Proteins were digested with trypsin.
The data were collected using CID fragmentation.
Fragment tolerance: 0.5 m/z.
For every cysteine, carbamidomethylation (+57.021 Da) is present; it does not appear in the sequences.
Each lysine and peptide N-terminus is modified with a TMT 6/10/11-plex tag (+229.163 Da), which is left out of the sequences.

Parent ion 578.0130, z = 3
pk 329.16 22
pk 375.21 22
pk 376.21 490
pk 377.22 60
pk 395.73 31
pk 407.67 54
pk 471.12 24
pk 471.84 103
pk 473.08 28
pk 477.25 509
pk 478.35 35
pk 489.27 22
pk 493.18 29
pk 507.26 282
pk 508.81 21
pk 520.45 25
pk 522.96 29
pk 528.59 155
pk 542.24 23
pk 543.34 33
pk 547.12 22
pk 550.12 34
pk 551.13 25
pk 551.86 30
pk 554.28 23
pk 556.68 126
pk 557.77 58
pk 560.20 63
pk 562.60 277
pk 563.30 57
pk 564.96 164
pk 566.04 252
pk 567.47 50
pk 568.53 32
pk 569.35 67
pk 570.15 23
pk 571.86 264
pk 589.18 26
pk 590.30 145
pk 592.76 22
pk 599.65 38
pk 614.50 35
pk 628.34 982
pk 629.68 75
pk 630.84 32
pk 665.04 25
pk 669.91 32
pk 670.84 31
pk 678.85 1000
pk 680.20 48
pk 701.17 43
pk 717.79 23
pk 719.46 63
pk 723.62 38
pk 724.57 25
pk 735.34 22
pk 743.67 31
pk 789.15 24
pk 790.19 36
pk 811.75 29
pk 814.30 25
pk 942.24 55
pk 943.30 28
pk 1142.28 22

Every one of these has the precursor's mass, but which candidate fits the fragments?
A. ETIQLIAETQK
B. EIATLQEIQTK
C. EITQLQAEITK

EITQLQAEITK, labeled C.

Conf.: high
Annotated peaks: 678.85 is b(10)++ | 628.34 is b(9)++ | 477.25 is y(2)+ | 376.21 is y(1)+ | 507.26 is b(7)++ or y(7)-H2O++ | 562.60 is b(8)-H2O++ | 590.30 is y(3)+ | 471.84 is b(6)++ | 719.46 is y(4)+ | 377.22 is y(1)+ iso1 | 478.35 is y(2)+ iso1 | 395.73 is y(5)++ | 814.30 is b(5)+